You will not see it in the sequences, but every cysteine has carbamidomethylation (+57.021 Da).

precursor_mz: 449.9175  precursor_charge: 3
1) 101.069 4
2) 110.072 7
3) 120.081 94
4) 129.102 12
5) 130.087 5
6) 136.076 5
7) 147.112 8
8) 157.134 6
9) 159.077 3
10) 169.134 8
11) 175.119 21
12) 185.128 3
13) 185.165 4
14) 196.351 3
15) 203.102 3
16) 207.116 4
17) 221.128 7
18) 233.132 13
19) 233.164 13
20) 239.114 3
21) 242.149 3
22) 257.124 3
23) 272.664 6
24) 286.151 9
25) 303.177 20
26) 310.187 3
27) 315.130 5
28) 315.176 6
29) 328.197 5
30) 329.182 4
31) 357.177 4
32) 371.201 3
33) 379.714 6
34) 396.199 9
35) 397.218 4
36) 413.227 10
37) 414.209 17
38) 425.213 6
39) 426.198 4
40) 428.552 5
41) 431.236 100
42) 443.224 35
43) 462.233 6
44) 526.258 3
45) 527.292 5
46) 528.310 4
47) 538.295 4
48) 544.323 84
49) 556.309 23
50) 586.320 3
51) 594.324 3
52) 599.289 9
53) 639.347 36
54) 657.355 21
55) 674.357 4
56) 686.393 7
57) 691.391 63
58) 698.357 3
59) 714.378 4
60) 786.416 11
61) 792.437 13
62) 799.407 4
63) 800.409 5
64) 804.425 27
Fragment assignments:
* 120.081 = immonium F
* 175.119 = y1
* 242.149 = int. IQ
* 257.124 = int. QQ
* 272.664 = y4(2+)
* 286.151 = y2-NH3
* 303.177 = y2
* 310.187 = b3-H2O
* 315.130 = int. AQD
* 328.197 = b3
* 329.182 = b6(2+)
* 357.177 = int. QDL
* 413.227 = y3-H2O
* 414.209 = y3-NH3
* 425.213 = b4-H2O
* 426.198 = b4-NH3
* 431.236 = y3
* 443.224 = b4
* 527.292 = y4-NH3
* 528.310 = a5
* 538.295 = b5-H2O
* 544.323 = y4
* 556.309 = b5
* 639.347 = b6-H2O
* 657.355 = b6
* 674.357 = y5-NH3
* 691.391 = y5
* 786.416 = b7-H2O
* 792.437 = y6
* 804.425 = b7
Call: KAQDLTFIQQR
Match confidence: 99%
Modified residues: none
Molecular formula: C59H98N18O18
Monoisotopic mass: 1346.7306 Da
Mass error: +0.0 ppm
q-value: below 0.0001
Protein: Uncharacterized protein (SMACR_02309, A0A8S8ZVT0)
Order taken from the database: K1-Q3

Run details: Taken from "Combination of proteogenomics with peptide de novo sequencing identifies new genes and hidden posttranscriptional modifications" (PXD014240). Material from Sordaria macrospora was analysed. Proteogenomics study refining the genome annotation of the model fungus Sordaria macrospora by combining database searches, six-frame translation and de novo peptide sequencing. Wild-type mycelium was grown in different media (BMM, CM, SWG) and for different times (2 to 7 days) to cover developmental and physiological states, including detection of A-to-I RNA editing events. Sample details: strain: R19027 (wild type); genotype: wild type; genome: PRJNA391581; material: mycelium; time: 7 days; medium: BMM liquid medium; method: trypsin digestion, pH 8. Cleaved with trypsin.